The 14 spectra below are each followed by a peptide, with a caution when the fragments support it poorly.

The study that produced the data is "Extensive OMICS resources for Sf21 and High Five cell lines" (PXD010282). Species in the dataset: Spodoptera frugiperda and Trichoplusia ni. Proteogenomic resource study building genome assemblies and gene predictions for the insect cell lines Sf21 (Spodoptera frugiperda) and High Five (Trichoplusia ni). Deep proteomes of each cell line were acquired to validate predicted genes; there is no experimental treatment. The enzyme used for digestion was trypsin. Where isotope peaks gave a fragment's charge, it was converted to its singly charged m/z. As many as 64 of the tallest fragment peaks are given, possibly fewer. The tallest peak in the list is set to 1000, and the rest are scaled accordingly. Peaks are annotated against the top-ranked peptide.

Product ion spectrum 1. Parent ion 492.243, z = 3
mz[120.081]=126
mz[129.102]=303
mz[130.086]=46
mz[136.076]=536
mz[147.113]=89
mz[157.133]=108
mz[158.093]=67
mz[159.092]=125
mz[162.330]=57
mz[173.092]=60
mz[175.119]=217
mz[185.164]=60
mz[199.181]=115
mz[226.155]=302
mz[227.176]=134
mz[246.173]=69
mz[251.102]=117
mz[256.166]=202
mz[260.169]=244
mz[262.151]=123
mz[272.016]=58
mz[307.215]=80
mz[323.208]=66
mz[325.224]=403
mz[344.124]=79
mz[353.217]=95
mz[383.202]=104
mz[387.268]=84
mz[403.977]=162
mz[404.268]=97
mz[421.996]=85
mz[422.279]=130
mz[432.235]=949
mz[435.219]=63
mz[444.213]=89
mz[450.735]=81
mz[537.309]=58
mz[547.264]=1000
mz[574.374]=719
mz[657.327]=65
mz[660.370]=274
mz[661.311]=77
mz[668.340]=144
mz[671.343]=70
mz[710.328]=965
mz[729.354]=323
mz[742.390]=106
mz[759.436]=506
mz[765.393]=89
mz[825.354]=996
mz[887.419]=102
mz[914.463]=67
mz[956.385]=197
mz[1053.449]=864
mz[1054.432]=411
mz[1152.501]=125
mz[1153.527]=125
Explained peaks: 175.119: y1 +R | 432.235: y3 +WA | 547.264: y4 +D | 710.328: y5 +Y | 825.354: y6 +D | 956.385: y7 +M | 1053.449: y8 +P | 1152.501: y9 +V | 323.208: b3 +PPK | 422.279: b4 +V | 260.169: b5^2 +P | 765.393: b7 +MD | 383.202: b7^2 | 158.093: y1-NH3 | 404.268: b4-H2O | 226.155: int PK | 325.224: int PKV | 668.340: int PKVPMD | 136.076: Imm-Y | 159.092: Imm-W
Peptide call: PPKVPMDYDWAR
P(correct): 99%
PTMs: none
Neutral mass: 1473.707 Da
Order not shown by the fragments: P1-K3, W10-A11

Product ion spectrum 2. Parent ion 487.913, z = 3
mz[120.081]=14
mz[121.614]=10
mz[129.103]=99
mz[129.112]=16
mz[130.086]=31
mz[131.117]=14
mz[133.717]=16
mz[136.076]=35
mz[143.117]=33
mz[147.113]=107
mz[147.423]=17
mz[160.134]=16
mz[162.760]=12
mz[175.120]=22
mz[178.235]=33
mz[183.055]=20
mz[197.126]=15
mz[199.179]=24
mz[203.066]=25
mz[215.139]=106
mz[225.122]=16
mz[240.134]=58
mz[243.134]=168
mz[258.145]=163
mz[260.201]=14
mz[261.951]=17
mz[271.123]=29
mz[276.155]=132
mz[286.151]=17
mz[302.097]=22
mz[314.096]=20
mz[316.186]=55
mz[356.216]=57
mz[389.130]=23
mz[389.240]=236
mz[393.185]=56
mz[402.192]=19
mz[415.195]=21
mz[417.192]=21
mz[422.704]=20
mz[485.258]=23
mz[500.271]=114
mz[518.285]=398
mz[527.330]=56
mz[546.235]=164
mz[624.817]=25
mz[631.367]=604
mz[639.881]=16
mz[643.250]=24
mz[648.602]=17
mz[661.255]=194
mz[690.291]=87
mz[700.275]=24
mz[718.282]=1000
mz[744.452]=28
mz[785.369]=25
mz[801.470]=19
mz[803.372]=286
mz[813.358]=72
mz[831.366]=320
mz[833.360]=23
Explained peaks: 147.113: y1 +K | 276.155: y2 +E | 389.240: y3 +I | 518.285: y4 +E | 631.367: y5 +I | 316.186: y5^2 | 744.452: y6 +I | 801.470: y7 +G | 417.192: b3 +MRE | 546.235: b4 +E | 661.255: b5 +N(+0.98) | 718.282: b6 +G | 831.366: b7 +I | 129.103: y1-H2O | 130.086: y1-NH3 | 258.145: y2-H2O | 500.271: y4-H2O | 271.123: b2-NH3 | 643.250: b5-H2O | 700.275: b6-H2O | 813.358: b7-H2O | 690.291: a6 | 803.372: a7 | 215.139: int IE-CO | 225.122: int IE-H2O | 243.134: int IE | 286.151: int RE | 302.097: int EN(+0.98)G | 356.216: int IIE | 415.195: int REE | 485.258: int IEIE
Peptide call: MREEN(+0.98)GIIEIEK
P(correct): 99%
PTMs: deamidation on N5
Neutral mass: 1460.717 Da
Order not shown by the fragments: M1-E3

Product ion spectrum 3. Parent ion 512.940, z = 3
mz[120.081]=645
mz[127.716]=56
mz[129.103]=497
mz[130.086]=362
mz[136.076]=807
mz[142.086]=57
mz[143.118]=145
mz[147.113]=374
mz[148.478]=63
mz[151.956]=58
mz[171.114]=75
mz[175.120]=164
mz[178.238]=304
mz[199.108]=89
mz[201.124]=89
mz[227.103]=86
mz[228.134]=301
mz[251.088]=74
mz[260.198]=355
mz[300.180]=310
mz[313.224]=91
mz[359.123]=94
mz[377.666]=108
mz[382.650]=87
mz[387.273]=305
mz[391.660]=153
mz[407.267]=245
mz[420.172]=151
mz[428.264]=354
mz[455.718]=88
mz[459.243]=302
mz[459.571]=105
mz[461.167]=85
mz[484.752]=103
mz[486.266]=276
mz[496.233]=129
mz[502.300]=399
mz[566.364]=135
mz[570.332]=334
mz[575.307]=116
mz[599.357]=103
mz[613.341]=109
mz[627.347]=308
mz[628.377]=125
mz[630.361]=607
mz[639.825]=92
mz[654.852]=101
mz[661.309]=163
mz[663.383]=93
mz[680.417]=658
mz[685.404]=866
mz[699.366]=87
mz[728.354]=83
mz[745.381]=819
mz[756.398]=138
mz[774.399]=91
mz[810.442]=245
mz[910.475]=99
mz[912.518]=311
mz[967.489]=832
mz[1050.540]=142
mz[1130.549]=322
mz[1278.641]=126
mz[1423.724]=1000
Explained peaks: 147.113: y1 +K | 260.198: y2 +L | 407.267: y3 +F | 570.332: y4 +Y | 699.366: y5 +E | 756.398: y6 +G | 910.475: y8 +AT(-18.01) | 654.852: y11^2 +REL | 1423.724: y12 +D | 627.347: b5 | 967.489: b9 | 1130.549: b10 +Y | 129.103: y1-H2O | 130.086: y1-NH3 | 201.124: a2 | 599.357: a5 | 120.081: Imm-F | 136.076: Imm-Y
Peptide call: IDRELAT(-18.01)GEYFLK
P(correct): 85%
PTMs: dehydration on T7
Neutral mass: 1535.798 Da
Order not shown by the fragments: R3-L5, A6-T7

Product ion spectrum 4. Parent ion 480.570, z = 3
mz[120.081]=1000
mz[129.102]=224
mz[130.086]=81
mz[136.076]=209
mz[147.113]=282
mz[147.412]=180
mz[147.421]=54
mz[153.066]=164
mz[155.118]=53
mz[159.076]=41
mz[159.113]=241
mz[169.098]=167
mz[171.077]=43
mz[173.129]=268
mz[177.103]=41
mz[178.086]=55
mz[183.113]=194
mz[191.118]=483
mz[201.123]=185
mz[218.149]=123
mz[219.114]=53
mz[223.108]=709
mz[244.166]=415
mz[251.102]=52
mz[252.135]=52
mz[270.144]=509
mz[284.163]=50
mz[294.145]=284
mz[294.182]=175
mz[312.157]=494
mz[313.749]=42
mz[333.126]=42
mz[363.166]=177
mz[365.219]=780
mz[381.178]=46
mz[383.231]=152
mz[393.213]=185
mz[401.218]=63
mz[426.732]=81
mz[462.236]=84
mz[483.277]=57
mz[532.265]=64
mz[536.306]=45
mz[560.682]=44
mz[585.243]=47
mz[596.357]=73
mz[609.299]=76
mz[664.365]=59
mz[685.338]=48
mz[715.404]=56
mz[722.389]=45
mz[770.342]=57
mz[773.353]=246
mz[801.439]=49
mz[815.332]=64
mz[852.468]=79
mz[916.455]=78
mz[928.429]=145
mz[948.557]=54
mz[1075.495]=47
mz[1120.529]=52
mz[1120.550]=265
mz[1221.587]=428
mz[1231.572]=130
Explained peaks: 147.113: y1 +K | 294.182: y2 +F | 536.306: y4 +EL | 664.365: y5 +Q | 801.439: y6 +H | 401.218: y6^2 | 916.455: y7 +N(+0.98) | 532.265: y8^2 +F | 1120.550: y9 +G | 1221.587: y10 +T | 219.114: b2 +AF | 129.102: y1-H2O | 130.086: y1-NH3 | 191.118: a2 | 120.081: Imm-F
Peptide call: AFTGFN(+0.98)HQELFK
P(correct): 99%
PTMs: deamidation on N6
Neutral mass: 1438.688 Da
Order not shown by the fragments: A1-F2, E9-L10

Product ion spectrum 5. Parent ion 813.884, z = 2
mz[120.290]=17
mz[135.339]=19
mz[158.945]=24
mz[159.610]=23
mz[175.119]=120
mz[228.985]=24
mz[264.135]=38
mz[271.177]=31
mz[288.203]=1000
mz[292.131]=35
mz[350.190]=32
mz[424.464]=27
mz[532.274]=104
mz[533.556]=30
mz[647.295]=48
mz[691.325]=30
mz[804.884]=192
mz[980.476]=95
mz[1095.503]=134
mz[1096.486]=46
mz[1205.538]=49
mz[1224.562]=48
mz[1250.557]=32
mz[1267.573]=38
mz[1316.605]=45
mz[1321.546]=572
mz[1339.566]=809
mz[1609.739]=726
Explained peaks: 175.119: y1 +R | 288.203: y2 +L | 532.274: y4 +ED | 647.295: y5 +D | 292.131: b2 +QY | 980.476: b8 | 1095.503: b9 +D | 1224.562: b10 +E | 1339.566: b11 +D | 271.177: y2-NH3 | 1205.538: y10-NH3 | 1321.546: b11-H2O | 264.135: a2 | 804.884: p-H2O^2
Peptide call: QYIPLEVDDEDLR + a sodium ion in place of a proton (+21.982 Da) (site open)
P(correct): 90%
Neutral mass: 1625.753 Da

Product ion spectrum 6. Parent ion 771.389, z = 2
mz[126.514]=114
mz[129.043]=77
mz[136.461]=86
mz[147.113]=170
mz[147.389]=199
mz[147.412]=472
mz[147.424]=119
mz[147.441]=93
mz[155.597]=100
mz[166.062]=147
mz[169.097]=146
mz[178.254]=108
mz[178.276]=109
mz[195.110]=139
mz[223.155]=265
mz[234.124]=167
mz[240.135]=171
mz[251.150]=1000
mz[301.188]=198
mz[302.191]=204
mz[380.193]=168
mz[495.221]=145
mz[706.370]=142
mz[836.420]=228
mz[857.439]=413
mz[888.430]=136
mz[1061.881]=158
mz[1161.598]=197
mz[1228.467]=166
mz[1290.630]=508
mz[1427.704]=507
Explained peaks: 147.113: y1 +K | 1161.598: y10 | 1290.630: y11 +E | 1427.704: y12 +H | 251.150: b2 +LH | 380.193: b3 +E | 495.221: b4 +D | 836.420: b7 +VEI | 223.155: a2
Peptide call: LHEDVEIIEQSTK via the M+1 peak
P(correct): 45%
Close rivals: LHEDVEIIEQ(+0.98)STK 40%
Neutral mass: 1540.763 Da (M+1 peak)

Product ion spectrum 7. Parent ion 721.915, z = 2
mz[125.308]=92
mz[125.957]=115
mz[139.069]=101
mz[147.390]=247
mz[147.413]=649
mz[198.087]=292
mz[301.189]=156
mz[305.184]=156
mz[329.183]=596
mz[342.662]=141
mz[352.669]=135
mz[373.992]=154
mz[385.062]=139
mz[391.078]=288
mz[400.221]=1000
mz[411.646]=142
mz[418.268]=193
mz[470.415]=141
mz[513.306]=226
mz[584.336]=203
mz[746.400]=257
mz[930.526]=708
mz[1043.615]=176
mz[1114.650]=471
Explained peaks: 305.184: y3 +GTK | 418.268: y4 +L | 746.400: y7 +AQE | 930.526: y9 +AI | 1043.615: y10 +L | 1114.650: y11 +A | 329.183: b3 +(+43.01)-TAI | 400.221: b4 +A | 513.306: b5 +L | 198.087: b2-H2O | 301.189: a3
Peptide call: (+43.01)-TAIALAIAQELGTK
P(correct): 90%
PTMs: carbamylation on the N-terminus
Neutral mass: 1441.815 Da
Order not shown by the fragments: T1-I3, A6-I7, A8-E10, G12-K14

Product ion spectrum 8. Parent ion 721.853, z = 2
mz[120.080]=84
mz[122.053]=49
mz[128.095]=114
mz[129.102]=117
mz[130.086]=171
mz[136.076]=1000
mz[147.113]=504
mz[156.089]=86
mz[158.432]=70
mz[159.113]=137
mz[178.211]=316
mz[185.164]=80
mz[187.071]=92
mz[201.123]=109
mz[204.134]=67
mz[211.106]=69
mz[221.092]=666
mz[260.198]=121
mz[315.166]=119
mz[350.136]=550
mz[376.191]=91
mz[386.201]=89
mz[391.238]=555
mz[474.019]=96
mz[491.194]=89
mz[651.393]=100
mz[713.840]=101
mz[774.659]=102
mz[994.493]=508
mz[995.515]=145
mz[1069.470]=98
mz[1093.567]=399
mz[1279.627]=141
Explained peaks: 147.113: y1 +K | 260.198: y2 +I | 391.238: y3 +M | 651.393: y5 +FI | 994.493: y8 +NND | 1093.567: y9 +V | 1279.627: y11 +GE | 221.092: b2 +YG | 350.136: b3 +E | 129.102: y1-H2O | 130.086: y1-NH3 | 187.071: int GE | 120.080: Imm-F | 136.076: Imm-Y
Peptide call: YGEVNNDFIMIK
P(correct): 99%
PTMs: none
Neutral mass: 1441.691 Da
Order not shown by the fragments: N5-D7, F8-I9

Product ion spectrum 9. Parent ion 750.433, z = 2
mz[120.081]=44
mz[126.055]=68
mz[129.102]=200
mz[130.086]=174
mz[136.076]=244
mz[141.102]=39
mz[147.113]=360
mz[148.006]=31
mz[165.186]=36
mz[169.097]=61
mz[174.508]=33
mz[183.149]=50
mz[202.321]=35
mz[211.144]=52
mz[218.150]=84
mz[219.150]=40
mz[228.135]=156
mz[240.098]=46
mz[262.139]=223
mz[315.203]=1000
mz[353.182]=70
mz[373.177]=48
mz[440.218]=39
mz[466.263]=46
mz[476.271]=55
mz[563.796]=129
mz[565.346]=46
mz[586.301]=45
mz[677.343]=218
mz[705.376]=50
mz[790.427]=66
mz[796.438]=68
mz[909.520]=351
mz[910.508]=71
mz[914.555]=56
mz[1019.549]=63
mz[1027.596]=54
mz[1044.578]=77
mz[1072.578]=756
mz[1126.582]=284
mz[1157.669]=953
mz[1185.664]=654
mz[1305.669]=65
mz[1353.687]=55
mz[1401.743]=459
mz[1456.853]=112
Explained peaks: 147.113: y1 +K | 218.150: y2 +A | 315.203: y3 +P | 914.555: y8 | 373.177: b3 +(+43.01)-DIT | 586.301: b5 +GR | 796.438: b7 +PI | 909.520: b8 +I | 1072.578: b9 +Y | 1185.664: b10 +I | 129.102: y1-H2O | 130.086: y1-NH3 | 1157.669: a10 | 141.102: int PA-CO | 169.097: int PA | 183.149: int PI-CO | 211.144: int PI | 136.076: Imm-Y
Peptide call: (+43.01)-DITGRPIIYIPAK
P(correct): 80%
Neutral mass: 1498.851 Da

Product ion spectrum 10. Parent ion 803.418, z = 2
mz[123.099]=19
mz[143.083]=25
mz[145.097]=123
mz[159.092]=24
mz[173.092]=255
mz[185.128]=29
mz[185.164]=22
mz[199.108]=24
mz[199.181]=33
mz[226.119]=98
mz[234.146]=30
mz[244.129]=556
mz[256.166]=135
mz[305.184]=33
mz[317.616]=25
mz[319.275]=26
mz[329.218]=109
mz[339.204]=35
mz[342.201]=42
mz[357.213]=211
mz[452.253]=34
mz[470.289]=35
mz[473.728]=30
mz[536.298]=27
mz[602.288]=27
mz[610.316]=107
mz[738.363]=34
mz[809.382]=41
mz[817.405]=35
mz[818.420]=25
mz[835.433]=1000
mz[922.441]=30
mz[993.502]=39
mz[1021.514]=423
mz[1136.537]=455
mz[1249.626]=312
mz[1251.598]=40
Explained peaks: 234.146: y2 +SK | 305.184: y3 +A | 452.253: y4 +F | 610.316: y6 +GT | 835.433: y8 +PQ | 1021.514: y9 +W | 1136.537: y10 +D | 1249.626: y11 +L | 173.092: b2 +TA | 244.129: b3 +A | 357.213: b4 +L | 226.119: b3-H2O | 339.204: b4-H2O | 145.097: a2 | 329.218: a4 | 143.083: int AA | 185.128: int AL | 256.166: int AAL | 342.201: int LLD | 159.092: Imm-W
Peptide call: TAALLDWPQGTFASK
P(correct): 99%
PTMs: none
Neutral mass: 1604.821 Da
Order not shown by the fragments: T1-A2, P8-Q9, G10-T11, S14-K15

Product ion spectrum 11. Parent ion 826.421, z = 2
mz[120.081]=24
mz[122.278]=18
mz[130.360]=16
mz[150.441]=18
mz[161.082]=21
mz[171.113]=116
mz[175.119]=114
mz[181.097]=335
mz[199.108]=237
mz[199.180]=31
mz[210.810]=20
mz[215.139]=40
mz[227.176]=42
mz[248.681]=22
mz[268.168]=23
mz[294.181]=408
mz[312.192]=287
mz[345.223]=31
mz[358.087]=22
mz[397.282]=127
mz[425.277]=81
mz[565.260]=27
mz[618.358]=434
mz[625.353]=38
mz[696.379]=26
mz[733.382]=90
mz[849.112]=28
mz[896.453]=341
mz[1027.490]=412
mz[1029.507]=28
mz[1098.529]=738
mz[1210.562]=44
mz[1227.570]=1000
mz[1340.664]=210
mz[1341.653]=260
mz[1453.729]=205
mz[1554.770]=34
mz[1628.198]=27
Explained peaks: 175.119: y1 +R | 345.223: y3 +AV | 618.358: y6 +SSV | 733.382: y7 +D | 896.453: y8 +Y | 1027.490: y9 +M | 1098.529: y10 +A | 1227.570: y11 +E | 1340.664: y12 +I | 1453.729: y13 +L | 1554.770: y14 +T | 199.108: b2 +PT | 312.192: b3 +L | 425.277: b4 +I | 625.353: b6 +EA | 181.097: b2-H2O | 294.181: b3-H2O | 171.113: a2 | 397.282: a4 | 199.180: int LI-CO | 215.139: int TL | 227.176: int LI
Peptide call: PTLIEAMYDSSVAVR
P(correct): 99%
PTMs: none
Neutral mass: 1650.827 Da
Order not shown by the fragments: S10-V12, A13-V14

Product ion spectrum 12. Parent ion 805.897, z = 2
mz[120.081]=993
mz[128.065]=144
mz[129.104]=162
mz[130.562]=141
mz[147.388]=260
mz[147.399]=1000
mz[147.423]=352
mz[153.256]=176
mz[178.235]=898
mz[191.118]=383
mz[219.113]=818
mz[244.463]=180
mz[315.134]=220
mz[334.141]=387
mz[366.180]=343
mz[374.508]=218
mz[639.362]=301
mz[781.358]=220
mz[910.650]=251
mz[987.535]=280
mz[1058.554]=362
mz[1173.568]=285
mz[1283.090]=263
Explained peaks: 639.362: y6 | 1058.554: y10 | 1173.568: y11 +D | 219.113: b2 +FA | 366.180: b3 +F | 129.104: y1-H2O | 191.118: a2 | 334.141: int FAD | 120.081: Imm-F
Peptide call: FAFADAPNHLHNAGK via the M+1 peak
P(correct): 90%
PTMs: none
Neutral mass: 1609.779 Da (M+1 peak)
Order not shown by the fragments: F1-A2, A6-H9, L10-K15

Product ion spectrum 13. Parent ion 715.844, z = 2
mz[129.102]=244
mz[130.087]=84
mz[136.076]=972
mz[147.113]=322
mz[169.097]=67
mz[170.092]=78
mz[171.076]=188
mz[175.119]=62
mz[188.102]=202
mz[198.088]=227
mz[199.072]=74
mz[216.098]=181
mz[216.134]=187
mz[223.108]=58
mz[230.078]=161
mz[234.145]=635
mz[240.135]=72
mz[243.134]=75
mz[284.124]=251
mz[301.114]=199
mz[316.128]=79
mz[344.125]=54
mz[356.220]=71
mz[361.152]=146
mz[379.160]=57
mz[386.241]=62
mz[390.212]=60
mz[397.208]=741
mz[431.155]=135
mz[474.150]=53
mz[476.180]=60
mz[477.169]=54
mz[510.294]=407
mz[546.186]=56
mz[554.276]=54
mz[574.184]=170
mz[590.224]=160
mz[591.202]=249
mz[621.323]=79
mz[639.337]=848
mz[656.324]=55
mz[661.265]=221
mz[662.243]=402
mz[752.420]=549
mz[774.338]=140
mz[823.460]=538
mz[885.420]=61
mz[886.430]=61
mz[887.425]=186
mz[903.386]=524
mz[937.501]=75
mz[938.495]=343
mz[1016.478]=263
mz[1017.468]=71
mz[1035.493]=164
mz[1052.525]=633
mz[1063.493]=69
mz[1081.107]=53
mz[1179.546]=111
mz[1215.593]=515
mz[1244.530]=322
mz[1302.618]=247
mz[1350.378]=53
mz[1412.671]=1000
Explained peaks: 147.113: y1 +K | 234.145: y2 +S | 397.208: y3 +Y | 510.294: y4 +L | 639.337: y5 +E | 752.420: y6 +I | 823.460: y7 +A | 937.501: y8 +N | 1052.525: y9 +N(+0.98) | 1215.593: y10 +Y | 1302.618: y11 +S | 216.098: b2 +QS | 379.160: b3 +Y | 129.102: y1-H2O | 130.087: y1-NH3 | 216.134: y2-H2O | 621.323: y5-H2O | 1035.493: y9-NH3 | 198.088: b2-H2O | 199.072: b2-NH3 | 361.152: b3-H2O | 476.180: b4-H2O | 590.224: b5-H2O | 591.202: b5-NH3 | 661.265: b6-H2O | 662.243: b6-NH3 | 774.338: b7-H2O | 903.386: b8-H2O | 1016.478: b9-H2O | 188.102: a2 | 230.078: int N(+0.98)N | 243.134: int IE | 301.114: int N(+0.98)NA | 356.220: int IEL | 136.076: Imm-Y
Peptide call: QSYN(+0.98)NAIELYSK
P(correct): 60%
Close rivals: QSYNN(+0.98)AIELYSK 40%
Neutral mass: 1429.673 Da

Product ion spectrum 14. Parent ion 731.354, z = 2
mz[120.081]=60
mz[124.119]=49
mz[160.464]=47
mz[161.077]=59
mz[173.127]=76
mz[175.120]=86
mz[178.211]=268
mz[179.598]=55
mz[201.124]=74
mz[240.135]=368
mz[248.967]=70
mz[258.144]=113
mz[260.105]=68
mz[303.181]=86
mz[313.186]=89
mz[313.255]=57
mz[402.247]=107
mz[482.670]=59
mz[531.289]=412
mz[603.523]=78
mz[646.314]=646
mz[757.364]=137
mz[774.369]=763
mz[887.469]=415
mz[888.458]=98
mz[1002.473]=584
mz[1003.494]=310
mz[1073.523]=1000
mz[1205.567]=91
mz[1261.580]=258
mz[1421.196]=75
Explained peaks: 175.120: y1 +R | 303.181: y2 +Q | 402.247: y3 +V | 531.289: y4 +E | 646.314: y5 +N(+0.98) | 774.369: y6 +Q | 887.469: y7 +L | 1002.473: y8 +D | 1073.523: y9 +A | 1261.580: y11 +GM | 201.124: b2 +LS | 258.144: b3 +G | 240.135: b3-H2O | 173.127: a2 | 260.105: int GMA
Peptide call: LSGMADLQN(+0.98)EVQR
P(correct): 99%
PTMs: deamidation on N9
Neutral mass: 1460.693 Da
Order not shown by the fragments: L1-S2